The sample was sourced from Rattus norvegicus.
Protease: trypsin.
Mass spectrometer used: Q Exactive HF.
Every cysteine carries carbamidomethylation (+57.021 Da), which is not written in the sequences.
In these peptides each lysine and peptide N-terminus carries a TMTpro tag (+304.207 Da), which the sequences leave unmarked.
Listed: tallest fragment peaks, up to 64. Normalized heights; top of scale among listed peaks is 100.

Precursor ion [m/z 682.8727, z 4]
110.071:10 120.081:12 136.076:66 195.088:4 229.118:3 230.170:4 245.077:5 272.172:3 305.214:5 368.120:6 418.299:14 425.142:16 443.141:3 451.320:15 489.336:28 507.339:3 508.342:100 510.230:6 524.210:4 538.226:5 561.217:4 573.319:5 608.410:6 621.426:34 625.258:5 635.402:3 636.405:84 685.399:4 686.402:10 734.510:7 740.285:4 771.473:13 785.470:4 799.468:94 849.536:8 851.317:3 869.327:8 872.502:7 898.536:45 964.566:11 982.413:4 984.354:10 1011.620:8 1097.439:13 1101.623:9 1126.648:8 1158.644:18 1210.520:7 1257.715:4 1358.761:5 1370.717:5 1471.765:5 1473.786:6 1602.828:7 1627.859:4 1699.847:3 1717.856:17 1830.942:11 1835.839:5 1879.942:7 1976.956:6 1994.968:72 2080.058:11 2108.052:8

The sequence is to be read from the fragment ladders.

The precursor appears at m/z 682.8727 with charge 4+; its neutral mass is 2727.462 Da.

y series, read from the C-terminus, beginning at water plus a proton (19.018):
y1 451.320: +432.302 = K(+304.21)
y2 508.342: +57.022 = G
y3 621.426: +113.084 = L/I
y4 734.510: +113.084 = L/I
y5 849.536: +115.026 = D
y6 964.566: +115.030 = D
y7 1101.623: +137.057 = H
y8 1158.644: +57.021 = G
y9 1257.715: +99.071 = V
y10 1358.761: +101.046 = T
y11 1473.786: +115.025 = D
y12 1602.828: +129.042 = E
y13 1717.856: +115.028 = D
y14 1830.942: +113.086 = L/I
Spacing between the final y ion and MH+: 897.53 = a stretch of undetermined residues

For the b series, read from the N-terminus and start from a proton (1.007):
b1 418.299: +417.292 = L/I with the terminal +304.21
b2 489.336: +71.037 = A
b3 636.405: +147.069 = F
b4 799.468: +163.063 = Y
b5 898.536: +99.068 = V
b6 1011.620: +113.084 = L/I
b7 1126.648: +115.028 = D
b9 1370.717: +244.069 = a gap (could be D + E, or M(+15.99) + P, in either order)
b10 1471.765: +101.048 = T
b(n) 1627.859: +156.094 = a gap (could be R, or G + V, in either order)
b(n) 1879.942: +252.083 = a gap (could be D + H, in either order)
b(n) 1994.968: +115.026 = D
b(n) 2108.052: +113.084 = L/I
Step from the last b ion to MH+ less water: 602.41 = a stretch of undetermined residues

For the matched peptide, LAFYVLDEDTVGHDDIIGK, the calculated mass is 2727.462 Da. The steps do not tell L from I, so the letters chosen there are not shown by the ladders.

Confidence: high
Fragment ions:
451.320	y1
508.342	y2
621.426	y3
734.510	y4
849.536	y5
964.566	y6
1101.623	y7
1158.644	y8
1257.715	y9
1358.761	y10
1473.786	y11
1602.828	y12
1717.856	y13
1830.942	y14
418.299	b1
489.336	b2
636.405	b3
799.468	b4
898.536	b5
1011.620	b6
1126.648	b7
1370.717	b9
1471.765	b10
1627.859	b12
1879.942	b14
1994.968	b15
2108.052	b16
1699.847	y13-H2O
1976.956	b15-H2O
608.410	a3
771.473	a4
2080.058	a16
195.088	int. GH
229.118	int. LD
245.077	int. DE
368.120	int. HDD
425.142	int. GHDD
110.071	immonium H
120.081	immonium F
136.076	immonium Y
305.214	whole tag